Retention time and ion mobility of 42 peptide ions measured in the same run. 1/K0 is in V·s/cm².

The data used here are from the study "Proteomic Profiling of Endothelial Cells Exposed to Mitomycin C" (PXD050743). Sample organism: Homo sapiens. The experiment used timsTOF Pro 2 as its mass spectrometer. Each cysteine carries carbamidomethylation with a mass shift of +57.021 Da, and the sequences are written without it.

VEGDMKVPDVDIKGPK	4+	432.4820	24.3	0.768
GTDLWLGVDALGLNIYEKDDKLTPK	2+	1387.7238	57.7	1.536
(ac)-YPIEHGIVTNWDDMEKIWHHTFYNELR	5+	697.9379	56.5	0.936
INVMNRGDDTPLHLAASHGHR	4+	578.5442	19.0	0.845
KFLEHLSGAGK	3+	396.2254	11.7	0.745
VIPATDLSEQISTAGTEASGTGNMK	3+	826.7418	37.3	1.065
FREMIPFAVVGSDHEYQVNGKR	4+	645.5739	38.9	0.893
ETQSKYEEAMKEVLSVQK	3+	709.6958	33.2	0.947
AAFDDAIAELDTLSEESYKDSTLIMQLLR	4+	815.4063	64.2	1.023
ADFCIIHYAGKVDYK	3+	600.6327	31.7	0.861
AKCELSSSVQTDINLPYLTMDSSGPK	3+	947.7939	48.6	1.010
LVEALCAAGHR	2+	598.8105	13.2	0.932
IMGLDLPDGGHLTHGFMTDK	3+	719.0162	46.7	0.900
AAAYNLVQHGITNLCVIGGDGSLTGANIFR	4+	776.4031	57.2	1.007
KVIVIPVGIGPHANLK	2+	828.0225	33.5	1.090
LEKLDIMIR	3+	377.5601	31.5	0.749
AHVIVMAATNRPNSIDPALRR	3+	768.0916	22.2	0.959
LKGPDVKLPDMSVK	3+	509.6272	29.5	0.827
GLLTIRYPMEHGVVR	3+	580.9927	33.6	0.842
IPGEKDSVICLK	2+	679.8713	22.1	0.988
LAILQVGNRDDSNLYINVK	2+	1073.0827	44.2	1.279
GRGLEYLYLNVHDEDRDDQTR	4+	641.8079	27.3	0.893
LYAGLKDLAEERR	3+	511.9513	21.4	0.817
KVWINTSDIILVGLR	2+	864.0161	54.5	1.128
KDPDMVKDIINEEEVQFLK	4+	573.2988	51.5	0.855
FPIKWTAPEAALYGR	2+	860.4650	45.7	1.107
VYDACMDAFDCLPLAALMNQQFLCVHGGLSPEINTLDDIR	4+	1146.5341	63.3	1.192
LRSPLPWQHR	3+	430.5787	19.6	0.723
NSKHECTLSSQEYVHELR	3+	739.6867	14.5	1.003
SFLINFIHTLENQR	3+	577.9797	59.8	0.814
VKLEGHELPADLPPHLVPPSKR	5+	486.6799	30.9	0.828
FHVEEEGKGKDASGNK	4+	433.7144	6.4	0.764
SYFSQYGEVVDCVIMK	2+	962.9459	53.2	1.135
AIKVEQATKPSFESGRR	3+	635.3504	11.6	0.871
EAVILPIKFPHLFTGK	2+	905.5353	55.2	1.134
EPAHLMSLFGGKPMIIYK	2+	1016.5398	48.7	1.235
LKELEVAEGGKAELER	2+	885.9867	18.9	1.183
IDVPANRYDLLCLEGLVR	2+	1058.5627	55.2	1.184
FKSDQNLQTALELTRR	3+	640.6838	28.6	0.895
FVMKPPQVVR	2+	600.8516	25.4	0.959
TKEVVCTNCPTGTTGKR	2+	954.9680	7.5	1.115
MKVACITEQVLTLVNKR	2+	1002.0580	50.9	1.259